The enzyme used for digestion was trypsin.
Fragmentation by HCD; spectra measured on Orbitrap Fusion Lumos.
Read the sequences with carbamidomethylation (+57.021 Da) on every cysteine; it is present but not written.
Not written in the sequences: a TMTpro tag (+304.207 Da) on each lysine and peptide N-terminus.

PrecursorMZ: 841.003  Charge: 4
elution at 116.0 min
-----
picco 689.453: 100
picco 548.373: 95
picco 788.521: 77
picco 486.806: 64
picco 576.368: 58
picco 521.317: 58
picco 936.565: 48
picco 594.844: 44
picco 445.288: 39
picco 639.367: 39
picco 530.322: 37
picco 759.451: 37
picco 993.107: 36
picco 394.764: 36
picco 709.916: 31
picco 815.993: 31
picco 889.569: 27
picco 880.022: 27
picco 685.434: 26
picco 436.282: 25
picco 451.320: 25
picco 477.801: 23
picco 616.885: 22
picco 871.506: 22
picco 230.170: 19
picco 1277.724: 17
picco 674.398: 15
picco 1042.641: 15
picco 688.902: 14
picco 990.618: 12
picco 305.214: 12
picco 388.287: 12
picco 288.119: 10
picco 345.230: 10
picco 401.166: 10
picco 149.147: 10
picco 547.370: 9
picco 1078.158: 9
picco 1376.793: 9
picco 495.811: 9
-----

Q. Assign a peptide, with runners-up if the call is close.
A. TGIIVTTSEAVLLQLVADKDHPK [almost certain, 99%]

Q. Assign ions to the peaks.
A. 451.320 = y1, 548.373 = y2, 685.434 = y3, 616.885 = y5 2+, 674.398 = y6 2+, 709.916 = y7 2+, 759.451 = y8 2+, 815.993 = y9 2+, 880.022 = y10 2+, 936.565 = y11 2+, 993.107 = y12 2+, 1042.641 = y13 2+, 1078.158 = y14 2+, 576.368 = b3, 689.453 = b4, 788.521 = b5, 889.569 = b6, 990.618 = b7, 1277.724 = b10, 1376.793 = b11, 871.506 = y10-NH3 2+, 288.119 = internal SEA, 305.214 = cleaved tag